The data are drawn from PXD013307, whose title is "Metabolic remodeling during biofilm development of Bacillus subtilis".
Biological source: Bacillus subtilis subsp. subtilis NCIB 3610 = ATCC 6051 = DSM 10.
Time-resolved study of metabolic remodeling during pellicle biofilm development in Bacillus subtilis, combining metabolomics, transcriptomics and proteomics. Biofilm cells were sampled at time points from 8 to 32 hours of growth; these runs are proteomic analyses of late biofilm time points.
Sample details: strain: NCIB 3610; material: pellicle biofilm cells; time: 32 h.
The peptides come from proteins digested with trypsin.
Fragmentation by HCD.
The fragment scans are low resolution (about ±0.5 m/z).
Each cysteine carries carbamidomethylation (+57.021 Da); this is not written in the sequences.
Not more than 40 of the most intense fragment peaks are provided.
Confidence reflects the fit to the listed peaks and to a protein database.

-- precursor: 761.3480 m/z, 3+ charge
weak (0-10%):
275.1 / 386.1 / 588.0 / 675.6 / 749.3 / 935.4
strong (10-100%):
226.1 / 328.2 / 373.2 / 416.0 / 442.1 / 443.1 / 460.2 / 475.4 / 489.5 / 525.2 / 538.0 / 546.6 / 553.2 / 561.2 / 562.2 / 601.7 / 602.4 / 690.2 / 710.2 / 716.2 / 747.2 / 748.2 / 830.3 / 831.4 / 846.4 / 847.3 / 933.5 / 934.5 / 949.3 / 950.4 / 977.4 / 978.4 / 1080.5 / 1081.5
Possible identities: {"FMHHYNFPQFSVGETGPMR": 0.99}
Modifications: none
Formula: C104H144N28O27S2
Precursor mass error: +1.1 ppm
Explained intensity: 77%
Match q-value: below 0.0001
Residues the ladder does not order: F1-H4, G16-R19
What each peak is: 747.2 is y7; 933.5 is y9; 977.4 is b7; 748.2 is y7 isotope; 1080.5 is y10; 561.2 is y5; 978.4 is b7 isotope; 489.5 is b7(2+); 416.0 is b3 or b6(2+); 846.4 is y8; 1081.5 is y10 isotope; 538.0 is b8(2+); 934.5 is y9 isotope; 460.2 is y4; 830.3 is b6; 847.3 is y8 isotope; 443.1 is y4-17; 601.7 is b9(2+); 562.2 is y5 isotope; 690.2 is y6; 716.2 is b5; 553.2 is b4; 525.2 is a4; 442.1 is y4-18; 675.6 is b10(2+); 386.1 is y3-17